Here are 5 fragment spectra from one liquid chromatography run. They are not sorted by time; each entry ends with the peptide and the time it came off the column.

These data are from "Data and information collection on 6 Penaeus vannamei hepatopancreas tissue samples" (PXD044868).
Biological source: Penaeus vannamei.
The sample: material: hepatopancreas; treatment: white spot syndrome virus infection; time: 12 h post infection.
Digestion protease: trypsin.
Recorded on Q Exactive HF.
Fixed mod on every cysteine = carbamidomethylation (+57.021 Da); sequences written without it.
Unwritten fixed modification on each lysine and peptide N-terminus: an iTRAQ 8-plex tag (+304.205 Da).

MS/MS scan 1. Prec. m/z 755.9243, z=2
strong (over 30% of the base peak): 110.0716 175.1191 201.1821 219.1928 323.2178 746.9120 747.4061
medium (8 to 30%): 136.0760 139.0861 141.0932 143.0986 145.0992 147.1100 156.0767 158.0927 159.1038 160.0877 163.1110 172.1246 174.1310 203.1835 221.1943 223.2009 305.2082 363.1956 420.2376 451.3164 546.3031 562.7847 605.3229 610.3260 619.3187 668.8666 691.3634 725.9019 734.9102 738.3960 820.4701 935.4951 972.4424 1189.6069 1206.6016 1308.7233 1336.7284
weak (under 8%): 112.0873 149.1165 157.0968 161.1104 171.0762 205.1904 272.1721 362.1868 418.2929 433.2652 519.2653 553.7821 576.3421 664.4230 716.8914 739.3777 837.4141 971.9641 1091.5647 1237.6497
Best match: DRDQFASLVR
Reliability: fairly high
Assigned peaks: 112.09 = Imm-R-NH3; 158.09 = y1-NH3; 175.12 = y1; 420.24 = b1; 519.27 = b6^2; 546.30 = y9^2; 553.78 = b7-H2O^2; 562.78 = b7^2; 576.34 = b2; 610.33 = b8-H2O^2; 619.32 = b8^2; 668.87 = b9^2; 691.36 = b3; 746.91 = precursor-H2O^2; 747.41 = precursor-NH3^2; 820.47 = y7; 935.50 = y8; 1237.65 = b8; 1308.72 = a9; 1336.73 = b9
Recorded at 33.2 min

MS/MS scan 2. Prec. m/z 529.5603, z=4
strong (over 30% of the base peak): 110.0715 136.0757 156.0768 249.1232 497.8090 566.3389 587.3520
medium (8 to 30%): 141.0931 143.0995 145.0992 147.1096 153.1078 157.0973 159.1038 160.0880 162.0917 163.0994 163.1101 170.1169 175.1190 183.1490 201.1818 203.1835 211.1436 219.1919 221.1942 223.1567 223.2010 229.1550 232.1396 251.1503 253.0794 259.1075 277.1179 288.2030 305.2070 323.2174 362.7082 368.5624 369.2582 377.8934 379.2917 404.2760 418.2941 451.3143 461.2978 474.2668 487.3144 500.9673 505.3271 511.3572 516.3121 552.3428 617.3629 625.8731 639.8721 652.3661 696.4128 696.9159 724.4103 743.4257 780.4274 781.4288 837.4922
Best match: KAGEHFLHLLEGR
Reliability: high
Assigned peaks: 110.07 = Imm-H; 175.12 = y1; 232.14 = y2; 362.71 = y6^2; 369.26 = b1^2; 377.89 = b5^3; 474.27 = y4; 497.81 = b4^2; 566.34 = b5^2; 587.35 = y5; 639.87 = b6^2; 696.41 = b7^2; 696.92 = b7^2 13C; 724.41 = y6; 837.49 = y7
Recorded at 40.8 min

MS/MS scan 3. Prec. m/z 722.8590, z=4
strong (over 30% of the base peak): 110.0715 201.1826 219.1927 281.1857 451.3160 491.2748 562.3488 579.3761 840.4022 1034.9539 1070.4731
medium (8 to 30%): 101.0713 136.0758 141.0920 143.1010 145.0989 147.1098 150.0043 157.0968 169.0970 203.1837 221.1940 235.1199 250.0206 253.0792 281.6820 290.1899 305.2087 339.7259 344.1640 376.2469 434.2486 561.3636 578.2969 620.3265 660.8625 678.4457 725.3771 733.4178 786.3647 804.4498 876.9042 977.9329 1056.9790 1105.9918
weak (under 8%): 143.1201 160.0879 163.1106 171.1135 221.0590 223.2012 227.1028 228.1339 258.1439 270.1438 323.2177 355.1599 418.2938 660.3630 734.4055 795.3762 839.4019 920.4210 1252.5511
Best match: ADSFDPEADLSHYSDGGAAVQK
Reliability: high
Assigned peaks: 101.07 = Imm-Q; 110.07 = Imm-H; 136.08 = Imm-Y; 171.11 = internal-AV; 227.10 = internal-PE; 228.13 = internal-VQ; 281.68 = y2-NH3^2; 290.19 = y2^2; 339.73 = y3^2; 376.25 = b1; 451.32 = y1; 491.27 = b2; 561.36 = y2-H2O; 562.35 = y2-NH3; 579.38 = y2; 678.45 = y3; 725.38 = b4; 786.36 = b12-H2O^2; 795.38 = b12^2; 840.40 = b5; 876.90 = b13^2; 920.42 = b14^2; 977.93 = b15^2; 1034.95 = b17^2; 1070.47 = b18^2; 1105.99 = b19^2; 1252.55 = b9
Recorded at 41.2 min

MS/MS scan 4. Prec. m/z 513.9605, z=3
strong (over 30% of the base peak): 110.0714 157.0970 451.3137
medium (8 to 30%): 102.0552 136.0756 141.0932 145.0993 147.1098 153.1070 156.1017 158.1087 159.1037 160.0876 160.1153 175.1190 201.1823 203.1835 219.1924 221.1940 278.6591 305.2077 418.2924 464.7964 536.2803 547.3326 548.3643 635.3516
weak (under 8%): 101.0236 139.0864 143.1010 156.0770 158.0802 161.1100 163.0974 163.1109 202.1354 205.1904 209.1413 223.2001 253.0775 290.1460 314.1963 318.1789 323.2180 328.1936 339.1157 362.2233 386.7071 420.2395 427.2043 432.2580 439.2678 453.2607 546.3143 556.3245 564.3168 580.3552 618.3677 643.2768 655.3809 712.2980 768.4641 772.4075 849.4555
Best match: HGGVLHVFVDR
Reliability: high
Assigned peaks: 110.07 = Imm-H; 175.12 = y1; 278.66 = b3^2; 290.15 = y2; 318.18 = y5^2; 328.19 = b4^2; 386.71 = y6^2; 453.26 = b6^2; 536.28 = y4; 635.35 = y5; 655.38 = b4; 768.46 = b5; 772.41 = y6
Recorded at 32.9 min

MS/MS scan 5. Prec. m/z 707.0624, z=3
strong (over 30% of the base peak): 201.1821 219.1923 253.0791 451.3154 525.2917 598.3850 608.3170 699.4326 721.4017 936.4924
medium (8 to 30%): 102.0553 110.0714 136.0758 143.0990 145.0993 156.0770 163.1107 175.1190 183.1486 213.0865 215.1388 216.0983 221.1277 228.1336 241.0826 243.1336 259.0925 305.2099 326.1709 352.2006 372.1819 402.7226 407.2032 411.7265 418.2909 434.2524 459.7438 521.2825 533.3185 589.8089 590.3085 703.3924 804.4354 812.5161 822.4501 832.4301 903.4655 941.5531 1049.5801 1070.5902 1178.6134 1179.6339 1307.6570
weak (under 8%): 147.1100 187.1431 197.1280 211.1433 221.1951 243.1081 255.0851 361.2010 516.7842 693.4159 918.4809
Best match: ESSITNLEELTFK
Reliability: high
Assigned peaks: 102.06 = Imm-E; 187.14 = internal-IT-CO; 197.13 = internal-IT-H2O; 215.14 = internal-IT; 216.10 = internal-TN; 228.13 = internal-NL; 241.08 = internal-EE-H2O; 243.13 = internal-LE; 259.09 = internal-EE; 305.21 = intact tag; 434.25 = b1; 451.32 = y1; 521.28 = b2; 590.31 = b3-H2O; 598.39 = y2; 608.32 = b3; 699.43 = y3; 703.39 = b4-H2O; 721.40 = b4; 804.44 = b5-H2O; 812.52 = y4; 822.45 = b5; 918.48 = b6-H2O; 936.49 = b6; 941.55 = y5; 1049.58 = b7; 1070.59 = y6; 1178.61 = b8; 1307.66 = b9
Recorded at 50.3 min